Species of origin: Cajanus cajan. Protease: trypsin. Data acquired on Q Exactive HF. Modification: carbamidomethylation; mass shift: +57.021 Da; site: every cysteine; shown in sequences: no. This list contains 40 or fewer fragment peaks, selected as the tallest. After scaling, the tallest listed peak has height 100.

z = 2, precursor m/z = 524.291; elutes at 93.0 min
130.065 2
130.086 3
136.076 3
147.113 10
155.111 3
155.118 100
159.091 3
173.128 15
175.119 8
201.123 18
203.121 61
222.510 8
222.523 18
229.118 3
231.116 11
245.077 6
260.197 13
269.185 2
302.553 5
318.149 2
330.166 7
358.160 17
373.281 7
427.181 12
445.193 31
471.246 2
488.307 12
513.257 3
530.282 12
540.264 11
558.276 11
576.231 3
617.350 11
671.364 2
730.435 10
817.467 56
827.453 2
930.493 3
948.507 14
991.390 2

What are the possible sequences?
VMSIEDLLK, confident

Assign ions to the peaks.
147.113 -> y1, 260.197 -> y2, 373.281 -> y3, 488.307 -> y4, 617.350 -> y5, 730.435 -> y6, 817.467 -> y7, 948.507 -> y8, 231.116 -> b2, 318.149 -> b3, 130.086 -> y1-NH3, 930.493 -> y8-H2O, 203.121 -> a2, 173.128 -> internal SI-CO, 201.123 -> internal SI, 229.118 -> internal DL, 245.077 -> internal ED, 330.166 -> internal SIE, 358.160 -> internal IED, 445.193 -> internal SIED, 471.246 -> internal IEDL

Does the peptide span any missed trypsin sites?
Missed cleavages: none.

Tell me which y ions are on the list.
y1, y2, y3, y4, y5, y6, y7 and y8.

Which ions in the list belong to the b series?
b2 and b3.

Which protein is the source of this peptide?
threonine--tRNA ligase (KK1_012472, A0A151TGM6), residues 699 to 707.